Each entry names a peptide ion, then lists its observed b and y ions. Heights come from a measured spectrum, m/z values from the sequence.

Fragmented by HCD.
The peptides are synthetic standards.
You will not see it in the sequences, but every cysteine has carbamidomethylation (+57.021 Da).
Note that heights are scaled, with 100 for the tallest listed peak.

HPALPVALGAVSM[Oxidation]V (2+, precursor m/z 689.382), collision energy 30
118.086  3 y1
235.119  27 b2
265.122  59 y2
306.156  7 b3
343.703  8 b7++
352.154  96 y3
400.245  18 b8++
419.240  24 b4
428.756  100 b9++
451.222  14 y4
464.274  49 b10++
513.808  9 b11++
557.324  16 b12++
579.281  7 y6
615.361  14 b6
686.398  28 b7
692.365  35 y7
763.402  5 y8
799.482  36 b8
856.504  31 b9
927.541  77 b10
959.523  5 y10
1026.609  73 b11
1113.641  18 b12

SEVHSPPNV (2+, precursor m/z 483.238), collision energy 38
118.086  34 y1
217.082  34 b2
232.129  11 y2
270.624  3 b5++
316.150  3 b3
319.151  13 b6++
329.182  10 y3
367.677  4 b7++
426.235  21 y4
453.209  45 b4
540.241  100 b5
637.294  36 b6
734.347  2 b7
848.390  8 b8

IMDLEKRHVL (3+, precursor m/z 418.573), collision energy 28
132.102  2 y1
231.170  3 y2
245.132  2 b2
326.716  3 y5++
360.159  4 b3
368.229  5 y3
391.238  5 y6++
447.780  20 y7++
505.293  51 y8++
524.330  5 y4
561.808  5 b9++
570.813  100 y9++
652.425  10 y5
781.468  8 y6
894.552  3 y7
1009.579  3 y8

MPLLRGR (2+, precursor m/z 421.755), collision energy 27
175.119  17 y1
229.101  7 b2
232.140  6 y2
251.166  2 y4++
307.708  10 y5++
342.185  8 b3
356.235  100 y6++
388.242  2 y3
501.326  9 y4
611.370  2 b5
614.410  16 y5
668.391  4 b6
711.462  18 y6

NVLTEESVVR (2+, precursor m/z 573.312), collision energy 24
175.119  4 y1
214.119  58 b2
274.187  2 y2
327.203  21 b3
373.256  2 y3
410.214  1 y7++
428.250  5 b4
460.288  6 y4
466.756  8 y8++
516.290  1 y9++
589.330  10 y5
718.373  19 y6
819.421  64 y7
932.505  100 y8